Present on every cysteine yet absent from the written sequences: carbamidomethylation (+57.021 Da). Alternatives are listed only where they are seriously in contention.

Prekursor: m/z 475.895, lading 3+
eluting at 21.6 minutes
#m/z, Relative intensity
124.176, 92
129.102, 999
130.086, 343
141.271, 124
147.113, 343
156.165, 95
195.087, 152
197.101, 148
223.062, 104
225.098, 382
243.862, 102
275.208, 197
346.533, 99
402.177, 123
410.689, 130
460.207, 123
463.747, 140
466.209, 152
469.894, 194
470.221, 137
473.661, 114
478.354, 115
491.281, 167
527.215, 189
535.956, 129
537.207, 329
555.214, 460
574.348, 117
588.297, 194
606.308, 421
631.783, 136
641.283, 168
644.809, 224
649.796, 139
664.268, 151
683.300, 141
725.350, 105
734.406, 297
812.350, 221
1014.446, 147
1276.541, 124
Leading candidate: HSNSEHKDSEKK [confident]
Chemical formula: C57H92N20O23 | Monoisotopic mass: 1424.6644 Da | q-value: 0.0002 | Organism: Homo sapiens | Observed mass: 1424.663 Da
Explained peaks:
y1 +K: 147.113
y2 +K: 275.208
y4 +SE: 491.281
y5 +D: 606.308
y6 +K: 734.406
y11(2+): 644.809
b2 +HS: 225.098
b5 +NSE: 555.214
b7(2+) +HK: 410.689
y1-H2O: 129.102
y1-NH3: 130.086
y5-H2O: 588.297
b5-H2O: 537.207
b7-NH3(2+): 402.177
a2: 197.101
precursor-H2O(3+): 469.894
precursor-NH3(3+): 470.221

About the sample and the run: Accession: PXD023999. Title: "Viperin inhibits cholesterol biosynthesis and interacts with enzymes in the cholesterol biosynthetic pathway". Taxonomy: Homo sapiens. Recorded for this sample: strain: HEK293T; material: cells; genotype: 3x-FLAG empty vector; treatment: anti-FLAG pull-down; extract: anti-FLAG immunoprecipitation. Proteolysis was carried out with trypsin. Peptides were fragmented with HCD and the spectra were recorded on Orbitrap Fusion.